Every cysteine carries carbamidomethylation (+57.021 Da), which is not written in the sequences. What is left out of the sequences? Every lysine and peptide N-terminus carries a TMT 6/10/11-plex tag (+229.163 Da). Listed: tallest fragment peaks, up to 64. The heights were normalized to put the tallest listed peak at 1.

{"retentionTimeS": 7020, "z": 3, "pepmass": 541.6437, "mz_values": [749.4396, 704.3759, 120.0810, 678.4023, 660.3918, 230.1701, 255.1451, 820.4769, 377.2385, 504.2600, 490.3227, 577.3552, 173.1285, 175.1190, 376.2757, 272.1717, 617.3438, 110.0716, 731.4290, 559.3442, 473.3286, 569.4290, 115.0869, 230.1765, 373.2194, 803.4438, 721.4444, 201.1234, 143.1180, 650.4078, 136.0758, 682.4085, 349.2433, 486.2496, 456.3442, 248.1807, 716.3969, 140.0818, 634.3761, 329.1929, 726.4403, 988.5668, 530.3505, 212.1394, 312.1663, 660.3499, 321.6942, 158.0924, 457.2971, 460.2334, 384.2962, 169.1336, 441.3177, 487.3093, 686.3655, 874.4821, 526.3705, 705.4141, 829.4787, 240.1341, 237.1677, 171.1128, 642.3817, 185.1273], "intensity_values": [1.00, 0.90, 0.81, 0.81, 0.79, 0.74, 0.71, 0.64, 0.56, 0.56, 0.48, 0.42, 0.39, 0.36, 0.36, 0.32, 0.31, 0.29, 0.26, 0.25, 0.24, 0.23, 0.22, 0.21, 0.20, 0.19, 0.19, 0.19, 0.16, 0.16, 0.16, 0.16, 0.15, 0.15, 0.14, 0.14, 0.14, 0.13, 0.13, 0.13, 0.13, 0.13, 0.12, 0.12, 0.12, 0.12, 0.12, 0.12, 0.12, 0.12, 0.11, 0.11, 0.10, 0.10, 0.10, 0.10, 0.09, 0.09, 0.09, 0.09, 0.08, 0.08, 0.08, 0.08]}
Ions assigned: 749.4396: b5; 704.3759: y6; 120.0810: imm. F; 678.4023: b4; 660.3918: b4-H2O; 230.1701: cleaved tag; 255.1451: y2-NH3; 820.4769: b6; 377.2385: b1; 504.2600: y4; 490.3227: b2; 577.3552: b3; 173.1285: internal LS-CO; 175.1190: y1; 272.1717: y2; 617.3438: y5; 731.4290: b5-H2O; 559.3442: b3-H2O; 373.2194: y3; 803.4438: y7; 721.4444: a5; 201.1234: internal LS; 143.1180: internal AV-CO; 650.4078: a4; 349.2433: a1; 486.2496: y4-H2O; 988.5668: b8-H2O; 158.0924: y1-NH3; 686.3655: y6-H2O; 874.4821: y8; 171.1128: internal AV
Peptide: FLSTAAVSLMTPR
P(correct): 99%
Runners-up: nothing close
Molecular formula: C70[13C]4H124N17[15N]O20S
Precursor mass error: +1.7 ppm
Protein match: E3 ubiquitin-protein ligase RNF123 (RNF123, Q5XPI4)
Organism: Homo sapiens
Residues whose order the peaks leave open: none

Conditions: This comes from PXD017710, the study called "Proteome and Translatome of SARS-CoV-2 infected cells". organism=Homo sapiens. The sample: run type: fraction series; material: cells; fraction: 8. Peptides were produced with trypsin as the protease. Instrument: Q Exactive HF, HCD.